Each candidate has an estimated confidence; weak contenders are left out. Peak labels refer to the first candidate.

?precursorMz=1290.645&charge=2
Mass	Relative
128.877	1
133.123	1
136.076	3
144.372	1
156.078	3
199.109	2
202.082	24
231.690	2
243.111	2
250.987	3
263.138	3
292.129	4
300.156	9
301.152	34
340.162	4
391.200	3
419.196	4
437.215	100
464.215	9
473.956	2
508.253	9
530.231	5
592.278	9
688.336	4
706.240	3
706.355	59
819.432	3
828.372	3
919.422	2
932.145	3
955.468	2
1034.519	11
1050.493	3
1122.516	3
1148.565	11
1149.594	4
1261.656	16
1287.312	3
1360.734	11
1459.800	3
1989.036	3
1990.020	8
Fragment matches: 156.078 (y1), 243.111 (y2), 340.162 (y3), 437.215 (y4), 508.253 (y5), 706.355 (y7), 819.432 (y8), 1034.519 (y11), 1148.565 (y12), 1261.656 (y13), 1360.734 (y14), 1459.800 (y15), 1989.036 (y20), 202.082 (b2), 301.152 (b3), 464.215 (b4), 592.278 (b5), 919.422 (b8), 688.336 (y7-H2O), 199.109 (int(PT)), 263.138 (int(VY)), 292.129 (int(YQ)), 391.200 (int(VYQ)), 530.231 (int(PTEMA)), 136.076 (imm Y)
First choice: SNVYQPTEMAVVLNGGTIPTAPPSH [confident]
Modifications: none | Matched intensity: 86% | Cleavages seen: 17 of 24 | Protein match: G-protein coupled receptor family C group 5 member B (GPRC5B, Q9NZH0) | Taxon: Homo sapiens | Observed mass: 2579.275 Da | Order not fixed by the main ion series: S1-N2, P6-E8, M9-A10, G15-T17, P19-T20

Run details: Derived from Homo sapiens. Precursor fragmentation: HCD.